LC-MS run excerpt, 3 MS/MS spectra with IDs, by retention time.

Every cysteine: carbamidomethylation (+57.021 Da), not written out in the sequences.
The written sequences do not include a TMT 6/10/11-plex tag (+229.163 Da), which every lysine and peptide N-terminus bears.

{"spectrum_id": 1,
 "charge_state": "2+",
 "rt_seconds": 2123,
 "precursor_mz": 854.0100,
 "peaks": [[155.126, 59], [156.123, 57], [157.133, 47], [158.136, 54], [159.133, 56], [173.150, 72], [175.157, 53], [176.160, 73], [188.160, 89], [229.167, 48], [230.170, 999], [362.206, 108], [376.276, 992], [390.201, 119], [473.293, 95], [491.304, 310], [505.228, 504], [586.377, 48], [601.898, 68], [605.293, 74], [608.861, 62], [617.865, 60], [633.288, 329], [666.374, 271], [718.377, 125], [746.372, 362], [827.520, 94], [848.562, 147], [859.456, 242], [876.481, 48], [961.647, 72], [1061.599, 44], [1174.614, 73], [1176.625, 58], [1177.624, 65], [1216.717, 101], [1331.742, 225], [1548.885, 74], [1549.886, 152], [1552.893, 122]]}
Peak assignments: 230.17: tag ion, 362.21: a1, 376.28: y1, 390.20: b1, 473.29: y2-H2O, 491.30: y2, 505.23: b2, 586.38: internal-IKN[Deamidated], 601.90: y6^2, 605.29: a3, 608.86: b6^2, 633.29: b3, 666.37: b7^2, 718.38: a4, 746.37: b4, 848.56: y3, 859.46: b5, 961.65: y4, 1216.72: b6, 1331.74: b7
Call: CDQLIKN[Deamidated]K - 99%
Matched intensity: 79%
Bonds covered: 7 of 7
Order not fixed by the main ion series: none

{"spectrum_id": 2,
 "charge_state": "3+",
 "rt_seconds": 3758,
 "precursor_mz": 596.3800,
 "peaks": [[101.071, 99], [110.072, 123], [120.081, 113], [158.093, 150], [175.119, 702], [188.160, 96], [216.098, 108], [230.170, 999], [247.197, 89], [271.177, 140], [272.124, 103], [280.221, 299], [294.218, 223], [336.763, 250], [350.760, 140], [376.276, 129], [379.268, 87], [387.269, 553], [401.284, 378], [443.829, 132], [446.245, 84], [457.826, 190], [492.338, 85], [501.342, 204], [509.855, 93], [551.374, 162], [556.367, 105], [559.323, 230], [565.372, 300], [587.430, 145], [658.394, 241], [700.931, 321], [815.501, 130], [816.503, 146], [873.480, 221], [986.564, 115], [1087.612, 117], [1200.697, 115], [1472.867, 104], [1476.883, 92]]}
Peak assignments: 101.07: immonium Q, 158.09: y1-NH3, 175.12: y1, 216.10: internal-SQ, 230.17: tag ion, 271.18: y2-NH3, 272.12: internal-VGD, 294.22: b1^2, 350.76: b2^2, 387.27: y3, 401.28: b3^2, 457.83: b4^2, 492.34: b5-H2O^2, 501.34: b5^2, 556.37: b6-H2O^2, 559.32: y5, 565.37: b6^2, 587.43: b1, 658.39: y6, 700.93: b9^2, 873.48: y8, 986.56: y9, 1087.61: y10, 1200.70: y11
Call: KITLSQVGDVLR - 99%
Matched intensity: 74%
Bonds covered: 9 of 11
Peptide ends: one end was not made by the enzyme
Order not fixed by the main ion series: G8-D9, V10-L11

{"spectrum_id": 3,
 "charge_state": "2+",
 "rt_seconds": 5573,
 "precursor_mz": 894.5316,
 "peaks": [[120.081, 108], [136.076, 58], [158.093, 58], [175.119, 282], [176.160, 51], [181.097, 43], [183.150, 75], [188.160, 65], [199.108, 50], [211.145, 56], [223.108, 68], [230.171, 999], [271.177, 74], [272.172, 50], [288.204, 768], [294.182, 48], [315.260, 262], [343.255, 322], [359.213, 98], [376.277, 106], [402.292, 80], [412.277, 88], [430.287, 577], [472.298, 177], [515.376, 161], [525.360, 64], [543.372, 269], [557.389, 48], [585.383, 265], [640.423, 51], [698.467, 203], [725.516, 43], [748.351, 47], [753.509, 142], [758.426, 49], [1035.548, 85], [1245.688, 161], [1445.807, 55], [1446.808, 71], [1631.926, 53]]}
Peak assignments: 120.08: immonium F, 158.09: y1-NH3, 175.12: y1, 181.10: internal-PT-H2O, 183.15: internal-LP-CO, 199.11: internal-PT, 211.15: internal-LP, 230.17: tag ion, 271.18: y2-NH3, 288.20: y2, 315.26: a1, 343.26: b1, 402.29: a2, 412.28: b2-H2O, 430.29: b2, 515.38: a3, 525.36: b3-H2O, 543.37: b3, 640.42: b4, 725.52: a5, 753.51: b5, 1035.55: y9, 1245.69: y11, 1445.81: y13, 1446.81: y13 iso1
Call: ISLPLPTFSSLN[Deamidated]LR - 98%
Matched intensity: 78%
Bonds covered: 7 of 13
Order not fixed by the main ion series: P6-N12

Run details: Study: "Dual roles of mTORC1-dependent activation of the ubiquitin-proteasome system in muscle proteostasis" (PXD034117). Organism of origin: Mus musculus. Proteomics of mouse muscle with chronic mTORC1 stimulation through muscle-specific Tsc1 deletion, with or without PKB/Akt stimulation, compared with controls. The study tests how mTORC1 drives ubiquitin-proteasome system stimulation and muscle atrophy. Recorded for this sample: material: skeletal muscle. Protease for the digest: trypsin. Run on Q Exactive HF.